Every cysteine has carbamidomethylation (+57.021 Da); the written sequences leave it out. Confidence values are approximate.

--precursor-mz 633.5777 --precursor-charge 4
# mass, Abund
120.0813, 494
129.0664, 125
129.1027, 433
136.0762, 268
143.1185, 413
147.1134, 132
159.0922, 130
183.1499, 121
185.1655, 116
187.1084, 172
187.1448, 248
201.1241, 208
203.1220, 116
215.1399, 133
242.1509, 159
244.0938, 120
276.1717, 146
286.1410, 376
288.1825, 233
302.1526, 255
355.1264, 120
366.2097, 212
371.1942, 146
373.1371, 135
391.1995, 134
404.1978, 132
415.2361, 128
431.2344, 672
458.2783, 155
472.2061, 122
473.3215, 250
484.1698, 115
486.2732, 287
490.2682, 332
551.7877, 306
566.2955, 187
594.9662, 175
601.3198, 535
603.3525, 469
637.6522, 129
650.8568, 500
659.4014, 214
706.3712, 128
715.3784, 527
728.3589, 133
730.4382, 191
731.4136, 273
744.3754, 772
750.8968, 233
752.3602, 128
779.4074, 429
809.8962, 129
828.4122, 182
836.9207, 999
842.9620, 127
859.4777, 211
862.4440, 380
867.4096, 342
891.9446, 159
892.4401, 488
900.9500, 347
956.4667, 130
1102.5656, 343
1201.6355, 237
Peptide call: FKDVLQQN[Deamidated]GAEVVNEEAWGLRK [99%]
Modifications: deamidation on N8 | Monoisotopic mass: 2530.2816 Da | Explained intensity: 58% | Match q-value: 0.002 | Order not fixed by the main ion series: F1-K2, N14-E15, G19-R21
Assigned peaks:
* 147.1134 = y1
* 473.3215 = y4
* 659.4014 = y5
* 730.4382 = y6
* 1201.6355 = y10
* 601.3198 = y10 2+
* 650.8568 = y11 2+
* 750.8968 = y13 2+
* 779.4074 = y14 2+
* 900.9500 = y16 2+
* 276.1717 = b2
* 391.1995 = b3
* 490.2682 = b4
* 603.3525 = b5
* 731.4136 = b6
* 366.2097 = b6 2+
* 859.4777 = b7
* 1102.5656 = b10
* 551.7877 = b10 2+
* 715.3784 = b13 2+
* 836.9207 = b15 2+
* 129.1027 = y1-H2O
* 891.9446 = y16-H2O 2+
* 706.3712 = b13-H2O 2+
* 892.4401 = b16-H2O 2+
* 129.0664 = internal GA
* 242.1509 = internal LQ
* 244.0938 = internal QN[Deamidated]
* 355.1264 = internal NEE-H2O
* 373.1371 = internal NEE
* 472.2061 = internal VNEE
* 120.0813 = F immonium
* 159.0922 = W immonium

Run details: Sample conditions: organism: mouse cecal microbiota; treatment: 100% U-13C glucose labelling; medium: deoxygenated M9 medium with 0.3 g/L sodium thioglycolate; setting: anaerobic incubation. Enzyme: trypsin. Mass spectrometer Orbitrap Fusion Lumos, fragmentation HCD.